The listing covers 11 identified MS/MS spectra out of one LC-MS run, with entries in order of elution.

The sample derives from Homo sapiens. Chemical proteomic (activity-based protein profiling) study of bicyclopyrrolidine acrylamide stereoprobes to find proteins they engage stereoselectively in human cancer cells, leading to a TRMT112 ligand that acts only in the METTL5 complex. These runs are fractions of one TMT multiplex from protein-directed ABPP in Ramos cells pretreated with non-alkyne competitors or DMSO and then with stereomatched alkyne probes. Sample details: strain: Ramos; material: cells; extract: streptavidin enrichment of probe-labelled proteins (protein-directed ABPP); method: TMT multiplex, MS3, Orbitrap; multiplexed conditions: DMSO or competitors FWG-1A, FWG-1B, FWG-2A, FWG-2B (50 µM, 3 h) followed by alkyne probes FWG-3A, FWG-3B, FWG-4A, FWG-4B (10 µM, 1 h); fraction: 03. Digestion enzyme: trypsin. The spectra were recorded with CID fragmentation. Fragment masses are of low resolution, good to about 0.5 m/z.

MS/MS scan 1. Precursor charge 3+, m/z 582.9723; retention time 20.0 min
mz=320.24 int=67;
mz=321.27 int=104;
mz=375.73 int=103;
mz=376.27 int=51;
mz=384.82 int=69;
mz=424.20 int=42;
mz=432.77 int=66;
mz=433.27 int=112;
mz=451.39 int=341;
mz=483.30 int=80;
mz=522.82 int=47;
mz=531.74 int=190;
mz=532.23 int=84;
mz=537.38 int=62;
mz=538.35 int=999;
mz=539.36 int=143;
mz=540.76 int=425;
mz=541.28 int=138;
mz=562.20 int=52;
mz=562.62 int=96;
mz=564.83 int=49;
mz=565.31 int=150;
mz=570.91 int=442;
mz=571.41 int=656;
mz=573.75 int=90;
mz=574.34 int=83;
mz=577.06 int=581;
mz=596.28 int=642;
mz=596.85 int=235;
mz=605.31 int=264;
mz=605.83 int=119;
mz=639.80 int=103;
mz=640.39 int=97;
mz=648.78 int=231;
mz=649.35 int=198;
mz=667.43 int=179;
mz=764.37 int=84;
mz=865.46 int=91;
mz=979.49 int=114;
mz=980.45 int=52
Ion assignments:
* 451.39 = y1 +K[+304.2071]
* 538.35 = y2 +S
* 667.43 = y3 +E
* 384.82 = y4^2 +T
* 649.35 = b3 +[+304.2071]-QSE
* 764.37 = b4 +D
* 865.46 = b5 +T
* 979.49 = b6 +N
* 540.76 = b7^2 +T
* 648.78 = b9^2 +ES
* 432.77 = y5-H2O^2
* 483.30 = y6-H2O^2
* 424.20 = b5-H2O^2
* 531.74 = b7-H2O^2
* 596.28 = b8-H2O^2
* 639.80 = b9-H2O^2
* 433.27 = b1 or b5^2
* 605.31 = b8^2 or y8-H2O^2
* 577.06 = prec-H2O^3
* 539.36 = y2 iso1
* 980.45 = b6 iso1
Plausible peptides:
- [+304.2071]-QSEDTNTESK[+304.2071] (almost certain, 99%)
PTMs: a TMTpro tag on the N-terminus and a TMTpro tag on K10
Calculated monoisotopic mass: 1745.8929 Da
Backbone bonds with an ion: 7 of 9
Observed mass: 1745.895 Da
Order not fixed by the main ion series: Q1-E3

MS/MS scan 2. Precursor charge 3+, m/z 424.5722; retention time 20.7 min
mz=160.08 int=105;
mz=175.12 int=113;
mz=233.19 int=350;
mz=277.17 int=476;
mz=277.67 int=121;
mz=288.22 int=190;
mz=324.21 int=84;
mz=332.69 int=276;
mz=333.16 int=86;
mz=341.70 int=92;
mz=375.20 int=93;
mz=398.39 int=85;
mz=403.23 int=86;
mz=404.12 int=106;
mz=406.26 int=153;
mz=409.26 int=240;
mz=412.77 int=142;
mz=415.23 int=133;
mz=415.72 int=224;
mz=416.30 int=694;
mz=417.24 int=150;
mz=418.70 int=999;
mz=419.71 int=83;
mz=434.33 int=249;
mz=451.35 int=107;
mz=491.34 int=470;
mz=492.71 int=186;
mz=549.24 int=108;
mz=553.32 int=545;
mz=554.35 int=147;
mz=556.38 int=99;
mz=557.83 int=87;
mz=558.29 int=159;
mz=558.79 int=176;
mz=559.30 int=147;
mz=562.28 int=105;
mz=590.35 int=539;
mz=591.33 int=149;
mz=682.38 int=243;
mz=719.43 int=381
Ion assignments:
* 175.12 = y1 +R
* 288.22 = y2 +L
* 416.30 = y3 +Q
* 553.32 = y4 +H
* 277.17 = y4^2
* 682.38 = y5 +E
* 341.70 = y5^2
* 434.33 = b1 +[+304.2071]-E
* 491.34 = b2 +G
* 590.35 = b3 +V
* 719.43 = b4 +E
* 492.71 = b6^2 +HQ
* 549.24 = b7^2 +L
* 406.26 = a1
* 562.28 = a3
* 418.70 = prec-H2O^3
* 417.24 = y3 iso1
* 554.35 = y4 iso1
* 591.33 = b3 iso1
Plausible peptides:
- [+304.2071]-EGVEHQLR (almost certain, 99%)
PTMs: a TMTpro tag on the N-terminus
Calculated monoisotopic mass: 1270.6954 Da
Backbone bonds with an ion: 7 of 7
Observed mass: 1270.695 Da
Order not fixed by the main ion series: none

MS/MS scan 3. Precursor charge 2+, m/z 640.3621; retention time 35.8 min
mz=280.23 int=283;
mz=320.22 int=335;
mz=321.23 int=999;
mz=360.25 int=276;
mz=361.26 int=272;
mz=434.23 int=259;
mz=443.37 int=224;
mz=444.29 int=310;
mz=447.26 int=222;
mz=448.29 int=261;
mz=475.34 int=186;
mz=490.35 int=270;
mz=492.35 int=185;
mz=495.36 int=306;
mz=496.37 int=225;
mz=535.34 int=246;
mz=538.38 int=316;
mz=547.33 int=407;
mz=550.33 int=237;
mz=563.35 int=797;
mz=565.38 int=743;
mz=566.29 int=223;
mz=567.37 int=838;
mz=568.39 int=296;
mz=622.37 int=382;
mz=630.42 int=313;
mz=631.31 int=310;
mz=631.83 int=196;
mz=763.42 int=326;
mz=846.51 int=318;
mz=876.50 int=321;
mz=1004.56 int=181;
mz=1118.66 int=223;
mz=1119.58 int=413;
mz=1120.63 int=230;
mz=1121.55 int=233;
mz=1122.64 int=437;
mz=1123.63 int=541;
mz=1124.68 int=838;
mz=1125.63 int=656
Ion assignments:
* 630.42 = y5
* 846.51 = y7 +SE
* 434.23 = b1 +[+304.2071]-E
* 763.42 = b4 +SEL
* 876.50 = b5 +I
* 1004.56 = b6 +Q
* 622.37 = a3
Plausible peptides:
- [+304.2071]-ESELIQTR (highly likely, 85%)
PTMs: a TMTpro tag on the N-terminus
Calculated monoisotopic mass: 1278.7104 Da
Backbone bonds with an ion: 5 of 7
Observed mass: 1278.710 Da
Order not fixed by the main ion series: S2-E3, T7-R8

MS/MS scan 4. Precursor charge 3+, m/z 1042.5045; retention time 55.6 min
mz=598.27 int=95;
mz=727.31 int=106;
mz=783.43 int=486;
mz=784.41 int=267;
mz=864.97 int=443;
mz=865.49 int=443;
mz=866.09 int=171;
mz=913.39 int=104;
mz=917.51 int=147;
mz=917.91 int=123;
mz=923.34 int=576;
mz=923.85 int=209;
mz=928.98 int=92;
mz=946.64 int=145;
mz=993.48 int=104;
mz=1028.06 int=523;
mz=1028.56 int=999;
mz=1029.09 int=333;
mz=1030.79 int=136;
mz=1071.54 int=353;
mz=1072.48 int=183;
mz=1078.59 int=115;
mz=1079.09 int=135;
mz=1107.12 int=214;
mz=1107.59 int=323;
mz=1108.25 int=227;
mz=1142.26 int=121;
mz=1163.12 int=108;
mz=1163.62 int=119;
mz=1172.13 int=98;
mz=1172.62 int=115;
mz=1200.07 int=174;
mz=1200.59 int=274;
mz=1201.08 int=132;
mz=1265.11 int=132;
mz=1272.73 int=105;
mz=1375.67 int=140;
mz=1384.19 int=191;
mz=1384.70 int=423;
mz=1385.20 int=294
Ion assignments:
* 783.43 = y7
* 864.97 = y13^2
* 928.98 = y14^2 +Q
* 1028.06 = y16^2 +PT
* 1078.59 = y17^2 +T
* 1107.12 = y18^2 +G
* 1200.59 = y20^2 +GE
* 1265.11 = y21^2 +E
* 1384.19 = y24^2 +PAA
* 923.34 = y24^3
* 598.27 = b7
* 727.31 = b8 +E
* 913.39 = b10 +GE
* 1071.54 = b12 +GT
* 1072.48 = b12 iso1
Plausible peptides:
- [+42.0106]-SASAPAAEGEGTPTQPASEK[+304.2071]EPEMPGPR (highly likely, 90%)
PTMs: acetylation on the N-terminus and a TMTpro tag on K20
Calculated monoisotopic mass: 3124.4944 Da
Backbone bonds with an ion: 9 of 27
Observed mass: 3124.492 Da
Order not fixed by the main ion series: S1-A4, P5-A7, G9-E10, P13-T14, P16-E21, P22-R28

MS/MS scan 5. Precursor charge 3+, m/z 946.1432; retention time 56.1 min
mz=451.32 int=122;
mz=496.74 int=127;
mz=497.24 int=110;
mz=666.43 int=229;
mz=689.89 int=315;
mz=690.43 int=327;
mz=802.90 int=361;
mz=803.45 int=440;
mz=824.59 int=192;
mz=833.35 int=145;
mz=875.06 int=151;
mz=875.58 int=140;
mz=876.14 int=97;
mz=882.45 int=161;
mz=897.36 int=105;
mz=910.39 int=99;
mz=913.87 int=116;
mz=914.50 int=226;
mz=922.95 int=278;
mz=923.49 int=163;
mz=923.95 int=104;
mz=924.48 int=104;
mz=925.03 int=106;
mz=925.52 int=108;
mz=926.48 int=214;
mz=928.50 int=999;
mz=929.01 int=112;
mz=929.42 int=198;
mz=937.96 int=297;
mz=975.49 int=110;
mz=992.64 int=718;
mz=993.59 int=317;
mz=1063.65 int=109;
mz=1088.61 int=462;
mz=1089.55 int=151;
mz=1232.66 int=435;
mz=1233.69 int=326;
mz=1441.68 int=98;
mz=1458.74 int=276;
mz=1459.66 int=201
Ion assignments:
* 451.32 = y1 +K[+304.2071]
* 666.43 = y3 +SQ
* 824.59 = y5 +SA
* 992.64 = y7 +PA
* 1063.65 = y8 +A
* 689.89 = y11^2 +PM[+15.9949]A
* 802.90 = y13^2 +PE
* 875.06 = y15^2 +GS
* 975.49 = b6
* 1088.61 = b7 +I
* 1232.66 = b9 +GS
* 1458.74 = b11 +PE
* 922.95 = b15^2
* 993.59 = y7 iso1
* 1089.55 = b7 iso1
* 1233.69 = b9 iso1
* 1459.66 = b11 iso1
Plausible peptides:
- [+304.2071]-GPEEEEIGSPEPM[+15.9949]AAPASASQK[+304.2071] (highly likely, 90%)
PTMs: a TMTpro tag on the N-terminus, oxidation on M13 and a TMTpro tag on K22
Calculated monoisotopic mass: 2835.4093 Da
Backbone bonds with an ion: 9 of 21
Observed mass: 2835.408 Da
Order not fixed by the main ion series: G1-E6, G8-S9, P10-E11, P12-A14, P16-A17, S18-A19, S20-Q21

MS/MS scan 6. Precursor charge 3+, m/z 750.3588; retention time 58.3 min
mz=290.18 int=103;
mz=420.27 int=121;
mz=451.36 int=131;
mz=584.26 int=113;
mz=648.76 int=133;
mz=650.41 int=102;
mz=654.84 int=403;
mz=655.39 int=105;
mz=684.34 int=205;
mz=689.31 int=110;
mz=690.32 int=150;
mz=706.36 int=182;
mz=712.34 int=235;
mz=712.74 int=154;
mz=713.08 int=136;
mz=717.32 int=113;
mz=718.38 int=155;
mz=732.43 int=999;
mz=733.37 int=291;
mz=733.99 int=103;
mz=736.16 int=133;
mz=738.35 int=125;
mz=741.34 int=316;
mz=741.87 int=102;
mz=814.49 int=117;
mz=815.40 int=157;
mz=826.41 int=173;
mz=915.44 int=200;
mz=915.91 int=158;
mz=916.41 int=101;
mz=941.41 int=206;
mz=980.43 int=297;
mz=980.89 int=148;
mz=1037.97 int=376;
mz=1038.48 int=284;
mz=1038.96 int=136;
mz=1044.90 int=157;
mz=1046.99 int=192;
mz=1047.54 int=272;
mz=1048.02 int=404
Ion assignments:
* 290.18 = y2 +DR
* 689.31 = y5 +NRE
* 654.84 = y10^2
* 712.34 = y11^2 +D
* 915.44 = y14^2 +YQD
* 420.27 = b1 +[+304.2071]-D
* 826.41 = b4 +YQD
* 941.41 = b5 +D
* 980.43 = b13^2
* 1037.97 = b14^2 +D
* 690.32 = b9-H2O^2
Plausible peptides:
- [+304.2071]-DYQDDTLELYNREDR (almost certain, 99%)
PTMs: a TMTpro tag on the N-terminus
Calculated monoisotopic mass: 2248.0569 Da
Backbone bonds with an ion: 6 of 14
Observed mass: 2248.055 Da
Order not fixed by the main ion series: Y2-D4, T6-Y10, N11-E13

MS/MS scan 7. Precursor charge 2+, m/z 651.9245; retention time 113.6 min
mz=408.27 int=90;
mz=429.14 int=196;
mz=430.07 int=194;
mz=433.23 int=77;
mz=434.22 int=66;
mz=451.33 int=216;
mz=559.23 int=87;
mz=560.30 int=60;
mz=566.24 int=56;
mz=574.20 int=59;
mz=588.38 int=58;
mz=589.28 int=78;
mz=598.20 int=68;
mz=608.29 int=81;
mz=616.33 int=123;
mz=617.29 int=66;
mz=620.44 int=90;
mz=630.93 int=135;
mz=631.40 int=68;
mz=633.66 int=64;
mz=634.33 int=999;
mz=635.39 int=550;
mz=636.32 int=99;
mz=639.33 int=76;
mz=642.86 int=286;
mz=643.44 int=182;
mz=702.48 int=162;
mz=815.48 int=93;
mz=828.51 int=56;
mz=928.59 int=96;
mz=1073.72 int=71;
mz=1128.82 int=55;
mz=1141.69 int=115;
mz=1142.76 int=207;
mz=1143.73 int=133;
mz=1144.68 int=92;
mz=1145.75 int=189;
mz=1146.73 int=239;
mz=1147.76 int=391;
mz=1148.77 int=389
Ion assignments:
* 828.51 = y7
* 589.28 = b3 +[+304.2071]-GLN
* 702.48 = b4 +I
* 815.48 = b5 +I
* 928.59 = b6 +L
* 1128.82 = b8 +IS
* 642.86 = prec-H2O^2
Plausible peptides:
- [+304.2071]-GLNIILISR (highly likely, 90%)
PTMs: a TMTpro tag on the N-terminus
Calculated monoisotopic mass: 1301.8356 Da
Backbone bonds with an ion: 6 of 8
Observed mass: 1301.834 Da
Order not fixed by the main ion series: G1-L2, I7-S8

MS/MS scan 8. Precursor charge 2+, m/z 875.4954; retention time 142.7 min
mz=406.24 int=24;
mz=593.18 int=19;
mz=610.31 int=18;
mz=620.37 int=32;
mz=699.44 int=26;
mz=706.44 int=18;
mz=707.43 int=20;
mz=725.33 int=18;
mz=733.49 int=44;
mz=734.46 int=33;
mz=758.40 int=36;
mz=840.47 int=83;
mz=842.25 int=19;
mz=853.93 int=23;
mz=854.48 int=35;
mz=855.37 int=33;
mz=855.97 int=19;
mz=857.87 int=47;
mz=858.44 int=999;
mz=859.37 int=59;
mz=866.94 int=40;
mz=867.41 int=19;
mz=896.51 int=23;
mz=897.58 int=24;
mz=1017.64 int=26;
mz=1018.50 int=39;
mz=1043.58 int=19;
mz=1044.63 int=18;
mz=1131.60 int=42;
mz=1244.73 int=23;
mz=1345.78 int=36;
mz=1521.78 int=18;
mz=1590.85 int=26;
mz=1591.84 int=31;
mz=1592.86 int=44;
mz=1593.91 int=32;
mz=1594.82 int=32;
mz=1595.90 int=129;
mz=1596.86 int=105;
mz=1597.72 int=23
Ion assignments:
* 707.43 = y5
* 854.48 = y6 +F
* 1017.64 = y7 +Y
* 406.24 = b1 +[+304.2071]-T
* 620.37 = b3 +TL
* 733.49 = b4 +L
* 896.51 = b5 +Y
* 1043.58 = b6 +F
Plausible peptides:
- [+304.2071]-TTLLYFYQQLR (highly likely, 90%)
PTMs: a TMTpro tag on the N-terminus
Calculated monoisotopic mass: 1748.9786 Da
Backbone bonds with an ion: 5 of 10
Observed mass: 1748.976 Da
Order not fixed by the main ion series: T2-L3, Y7-R11

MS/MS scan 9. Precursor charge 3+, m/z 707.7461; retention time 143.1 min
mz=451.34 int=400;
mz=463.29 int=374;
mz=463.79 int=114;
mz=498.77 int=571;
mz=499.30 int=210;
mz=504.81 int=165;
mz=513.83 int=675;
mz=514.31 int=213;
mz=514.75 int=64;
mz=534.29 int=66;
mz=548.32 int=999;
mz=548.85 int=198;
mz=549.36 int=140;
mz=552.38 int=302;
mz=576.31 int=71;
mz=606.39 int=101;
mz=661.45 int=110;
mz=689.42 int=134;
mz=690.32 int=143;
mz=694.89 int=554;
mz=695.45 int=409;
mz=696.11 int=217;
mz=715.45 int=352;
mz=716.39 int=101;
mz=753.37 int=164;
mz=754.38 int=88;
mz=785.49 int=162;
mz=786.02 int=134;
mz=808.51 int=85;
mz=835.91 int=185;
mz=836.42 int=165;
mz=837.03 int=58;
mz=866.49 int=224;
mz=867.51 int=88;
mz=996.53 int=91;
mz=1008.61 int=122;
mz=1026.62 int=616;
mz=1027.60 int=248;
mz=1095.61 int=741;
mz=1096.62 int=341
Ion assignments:
* 451.34 = y1 +K[+304.2071]
* 552.38 = y2 +T
* 715.45 = y3 +Y
* 1026.62 = y6 +PTI
* 513.83 = y6^2
* 996.53 = b6
* 498.77 = b6^2
* 1095.61 = b7 +V
* 548.32 = b7^2
* 785.49 = b11^2
* 835.91 = b12^2 +T
* 534.29 = y2-H2O
* 1008.61 = y6-H2O
* 504.81 = y6-H2O^2
* 694.89 = b10-H2O^2
* 716.39 = y3 iso1
* 1027.60 = y6 iso1
* 1096.62 = b7 iso1
Plausible peptides:
- [+304.2071]-INVFM[+15.9949]AVPTIYTK[+304.2071] (highly likely, 90%)
PTMs: a TMTpro tag on the N-terminus, oxidation on M5 and a TMTpro tag on K13
Calculated monoisotopic mass: 2120.2201 Da
Backbone bonds with an ion: 5 of 12
Observed mass: 2120.216 Da
Order not fixed by the main ion series: I1-A6, P8-I10

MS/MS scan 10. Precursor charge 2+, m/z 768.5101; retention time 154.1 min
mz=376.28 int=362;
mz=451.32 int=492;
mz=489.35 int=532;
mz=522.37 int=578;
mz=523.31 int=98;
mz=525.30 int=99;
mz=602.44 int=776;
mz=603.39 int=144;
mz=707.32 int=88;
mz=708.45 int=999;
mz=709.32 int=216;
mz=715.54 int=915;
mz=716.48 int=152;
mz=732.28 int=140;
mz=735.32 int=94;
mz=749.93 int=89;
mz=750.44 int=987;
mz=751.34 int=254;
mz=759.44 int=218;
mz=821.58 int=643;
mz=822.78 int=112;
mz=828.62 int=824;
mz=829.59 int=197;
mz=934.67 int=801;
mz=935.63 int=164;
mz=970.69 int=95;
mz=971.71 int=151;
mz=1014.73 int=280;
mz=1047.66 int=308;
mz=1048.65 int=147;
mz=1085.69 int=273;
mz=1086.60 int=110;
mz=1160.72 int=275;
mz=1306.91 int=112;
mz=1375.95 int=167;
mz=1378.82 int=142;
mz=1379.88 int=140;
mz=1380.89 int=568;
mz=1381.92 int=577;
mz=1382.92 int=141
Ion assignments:
* 451.32 = y1 +K[+304.2071]
* 522.37 = y2 +A
* 708.45 = y3 +W
* 821.58 = y4 +I
* 934.67 = y5 +I
* 1047.66 = y6 +I
* 1160.72 = y7 +L
* 376.28 = b1 +[+304.2071]-A
* 489.35 = b2 +L
* 602.44 = b3 +I
* 715.54 = b4 +I
* 828.62 = b5 +I
* 1014.73 = b6 +W
* 1085.69 = b7 +A
* 759.44 = prec-H2O^2
* 523.31 = y2 iso1
* 603.39 = b3 iso1
* 709.32 = y3 iso1
* 716.48 = b4 iso1
* 822.78 = y4 iso1
* 829.59 = b5 iso1
* 935.63 = y5 iso1
* 1048.65 = y6 iso1
* 1086.60 = b7 iso1
Plausible peptides:
- [+304.2071]-ALIIIWAK[+304.2071] (almost certain, 99%)
PTMs: a TMTpro tag on the N-terminus and a TMTpro tag on K8
Calculated monoisotopic mass: 1535.0096 Da
Backbone bonds with an ion: 7 of 7
Observed mass: 1535.006 Da
Order not fixed by the main ion series: none

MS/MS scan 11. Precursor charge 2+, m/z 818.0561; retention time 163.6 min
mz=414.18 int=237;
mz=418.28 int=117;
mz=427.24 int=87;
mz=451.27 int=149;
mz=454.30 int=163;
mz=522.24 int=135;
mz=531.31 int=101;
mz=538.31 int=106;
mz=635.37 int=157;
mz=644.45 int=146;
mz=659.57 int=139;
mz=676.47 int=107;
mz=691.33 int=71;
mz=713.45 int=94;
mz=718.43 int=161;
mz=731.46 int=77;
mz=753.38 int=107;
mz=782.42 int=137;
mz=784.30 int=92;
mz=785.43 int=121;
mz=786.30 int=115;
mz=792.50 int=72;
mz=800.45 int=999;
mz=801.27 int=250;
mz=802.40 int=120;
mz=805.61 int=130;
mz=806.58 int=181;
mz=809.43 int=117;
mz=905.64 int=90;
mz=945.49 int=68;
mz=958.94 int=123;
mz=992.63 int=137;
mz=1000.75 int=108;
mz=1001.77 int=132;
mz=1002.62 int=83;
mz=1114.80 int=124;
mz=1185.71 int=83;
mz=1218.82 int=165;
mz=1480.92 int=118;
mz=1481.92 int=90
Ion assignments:
* 451.27 = y1 +K[+304.2071]
* 522.24 = y2 +A
* 635.37 = y3 +L
* 805.61 = y5 +GI
* 418.28 = b1 +[+304.2071]-L
* 531.31 = b2 +L
* 644.45 = b3 +L
* 1000.75 = b7
* 713.45 = b4-H2O
Plausible peptides:
- [+304.2071]-LLLSVGILAK[+304.2071] (almost certain, 99%)
PTMs: a TMTpro tag on the N-terminus and a TMTpro tag on K10
Calculated monoisotopic mass: 1634.0992 Da
Backbone bonds with an ion: 7 of 9
Observed mass: 1634.098 Da
Order not fixed by the main ion series: S4-V5, G6-I7